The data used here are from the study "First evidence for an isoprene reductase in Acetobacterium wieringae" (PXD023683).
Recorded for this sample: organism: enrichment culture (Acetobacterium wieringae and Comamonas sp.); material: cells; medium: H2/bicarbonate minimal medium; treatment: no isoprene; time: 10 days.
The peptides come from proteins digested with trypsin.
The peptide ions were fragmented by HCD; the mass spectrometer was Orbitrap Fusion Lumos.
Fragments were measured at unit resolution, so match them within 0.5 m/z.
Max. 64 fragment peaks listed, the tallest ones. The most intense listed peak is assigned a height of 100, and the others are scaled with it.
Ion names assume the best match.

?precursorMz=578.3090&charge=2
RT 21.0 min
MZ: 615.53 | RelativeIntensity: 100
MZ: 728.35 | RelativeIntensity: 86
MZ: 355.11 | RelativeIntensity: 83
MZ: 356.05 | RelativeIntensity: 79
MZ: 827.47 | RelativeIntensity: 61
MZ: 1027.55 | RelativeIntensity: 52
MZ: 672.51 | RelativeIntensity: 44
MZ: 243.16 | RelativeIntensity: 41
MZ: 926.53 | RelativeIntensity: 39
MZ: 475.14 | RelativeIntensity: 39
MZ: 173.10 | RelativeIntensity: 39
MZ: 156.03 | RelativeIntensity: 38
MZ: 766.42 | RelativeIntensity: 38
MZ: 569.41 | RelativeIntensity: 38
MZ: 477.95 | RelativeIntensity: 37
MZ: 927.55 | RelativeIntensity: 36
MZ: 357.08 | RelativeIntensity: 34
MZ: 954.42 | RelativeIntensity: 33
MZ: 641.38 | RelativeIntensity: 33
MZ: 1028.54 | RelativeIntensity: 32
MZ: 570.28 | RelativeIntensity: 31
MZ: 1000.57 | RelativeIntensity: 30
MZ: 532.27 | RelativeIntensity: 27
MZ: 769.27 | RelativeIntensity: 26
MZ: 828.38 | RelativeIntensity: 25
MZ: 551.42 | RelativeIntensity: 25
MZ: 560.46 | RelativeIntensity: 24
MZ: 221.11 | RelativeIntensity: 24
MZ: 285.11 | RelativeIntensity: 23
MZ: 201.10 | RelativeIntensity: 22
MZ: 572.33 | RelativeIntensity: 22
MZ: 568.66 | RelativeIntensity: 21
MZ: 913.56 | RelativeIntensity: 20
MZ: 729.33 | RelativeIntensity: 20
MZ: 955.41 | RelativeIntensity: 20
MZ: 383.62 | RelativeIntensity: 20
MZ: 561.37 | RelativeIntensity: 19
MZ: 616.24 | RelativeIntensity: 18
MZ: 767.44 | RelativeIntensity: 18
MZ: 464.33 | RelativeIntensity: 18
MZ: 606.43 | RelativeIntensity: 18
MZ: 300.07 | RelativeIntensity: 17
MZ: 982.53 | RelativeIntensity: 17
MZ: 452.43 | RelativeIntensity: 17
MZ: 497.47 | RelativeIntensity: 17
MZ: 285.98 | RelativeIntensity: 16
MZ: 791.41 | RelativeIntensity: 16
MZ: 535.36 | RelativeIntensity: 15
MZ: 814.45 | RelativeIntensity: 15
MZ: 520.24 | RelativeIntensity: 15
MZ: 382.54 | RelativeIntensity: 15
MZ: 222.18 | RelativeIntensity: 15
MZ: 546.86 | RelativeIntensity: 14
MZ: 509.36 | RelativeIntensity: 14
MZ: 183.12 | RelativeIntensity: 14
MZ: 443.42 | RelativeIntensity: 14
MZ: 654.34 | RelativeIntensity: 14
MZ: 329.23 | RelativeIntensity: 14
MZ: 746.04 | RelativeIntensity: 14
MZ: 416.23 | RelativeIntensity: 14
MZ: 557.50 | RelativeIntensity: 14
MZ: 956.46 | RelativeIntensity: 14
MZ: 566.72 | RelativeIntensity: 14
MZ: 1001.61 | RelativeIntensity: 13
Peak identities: 156.03 y1, 243.16 y2, 641.38 y6, 728.35 y7, 827.47 y8, 926.53 y9, 1027.55 y10, 329.23 b3, 572.33 b6, 814.45 b8, 913.56 b9, 1000.57 b10, 982.53 b10-H2O, 569.41 prec-H2O 2+, 729.33 y7 M+1, 828.38 y8 M+1, 1001.61 b10 M+1, 1028.54 y10 M+1
Peptide matches: {"KTVVSGNQVSH": 0.99}
Calculated mass: 1154.6044 Da
Precursor error: -0.8 ppm
Bonds covered: 9 of 10
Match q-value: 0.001
Termini: one end was not made by the enzyme
Residues whose order the peaks leave open: N7-Q8